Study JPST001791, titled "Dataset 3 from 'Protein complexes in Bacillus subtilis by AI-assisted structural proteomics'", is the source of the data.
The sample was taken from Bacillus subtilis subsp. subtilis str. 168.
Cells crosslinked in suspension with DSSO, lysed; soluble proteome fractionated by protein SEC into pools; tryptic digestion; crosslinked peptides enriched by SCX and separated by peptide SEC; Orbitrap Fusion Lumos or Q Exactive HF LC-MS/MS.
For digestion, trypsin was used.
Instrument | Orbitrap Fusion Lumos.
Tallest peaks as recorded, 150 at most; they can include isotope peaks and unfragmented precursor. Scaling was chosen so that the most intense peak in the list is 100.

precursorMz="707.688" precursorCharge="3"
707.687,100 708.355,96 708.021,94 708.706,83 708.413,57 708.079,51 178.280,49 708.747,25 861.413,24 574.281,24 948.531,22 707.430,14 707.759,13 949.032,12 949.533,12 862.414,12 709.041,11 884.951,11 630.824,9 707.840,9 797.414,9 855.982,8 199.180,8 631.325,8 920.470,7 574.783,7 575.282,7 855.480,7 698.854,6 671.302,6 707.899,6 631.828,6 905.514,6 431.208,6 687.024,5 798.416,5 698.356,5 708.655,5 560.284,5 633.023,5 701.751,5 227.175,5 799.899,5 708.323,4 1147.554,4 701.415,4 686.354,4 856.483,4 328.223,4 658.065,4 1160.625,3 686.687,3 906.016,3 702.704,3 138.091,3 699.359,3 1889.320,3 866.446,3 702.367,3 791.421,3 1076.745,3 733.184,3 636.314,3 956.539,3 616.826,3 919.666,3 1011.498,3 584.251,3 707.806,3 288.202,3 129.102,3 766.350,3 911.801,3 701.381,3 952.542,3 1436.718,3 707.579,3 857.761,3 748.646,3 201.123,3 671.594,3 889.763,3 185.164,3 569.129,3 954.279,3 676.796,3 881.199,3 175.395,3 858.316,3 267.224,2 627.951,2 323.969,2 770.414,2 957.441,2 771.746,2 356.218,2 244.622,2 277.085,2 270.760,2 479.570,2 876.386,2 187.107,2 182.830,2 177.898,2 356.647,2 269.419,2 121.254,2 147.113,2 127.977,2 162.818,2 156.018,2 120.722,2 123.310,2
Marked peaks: 277.085 is b2; 288.202 is y2; 431.208 is y7++; 574.281 is b10++; 574.783 is b10++ isotope; 575.282 is b10++ 2nd isotope; 584.251 is b5; 630.824 is b11++; 631.325 is b11++ isotope; 631.828 is b11++ 2nd isotope; 686.354 is precursor-CH4SO+++; 686.687 is precursor-CH4SO+++ isotope; 687.024 is precursor-CH4SO+++ 2nd isotope; 707.687 is precursor+++; 797.414 is y7-CH4SO; 798.416 is y7-CH4SO isotope; 861.413 is y7; 862.414 is y7 isotope; 866.446 is y15++; 1147.554 is b10
Putative IDs:
1) M(+15.99)EIGHALIEHIPEAM(+15.99)EIR, high
PTMs: oxidation on M1 and oxidation on M15
Molecular formula: C91H149N25O29S2
Intensity explained: 23%
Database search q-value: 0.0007
Protein match: Cell shape-determining protein MreBH (mreBH, P39763)
Location: 211-228
Order taken from the database: M1-E2, G4-H5, A6-H10, P12-E16, I17-R18